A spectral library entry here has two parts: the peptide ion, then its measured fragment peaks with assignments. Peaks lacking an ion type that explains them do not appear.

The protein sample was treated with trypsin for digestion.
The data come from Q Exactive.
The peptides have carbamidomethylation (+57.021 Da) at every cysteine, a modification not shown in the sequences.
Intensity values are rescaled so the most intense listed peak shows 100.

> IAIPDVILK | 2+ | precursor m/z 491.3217
<peaks>
129.103 33 [y(1)-18]
130.086 7 [y(1)-17]
147.113 15 [y(1)]
157.134 45 [a(2)]
185.129 69 [b(2)]
260.198 16 [y(2)]
312.156 100 [int. PDV]
326.172 14 [int. IPD]
328.188 2 [int. DVI]
373.281 9 [y(3)]
425.239 59 [int. IPDV]
472.349 13 [y(4)]
587.371 4 [y(5)]
684.431 81 [y(6)]
797.507 6 [y(7)]
868.545 3 [y(8)]
</peaks>
ID confidence: 0.99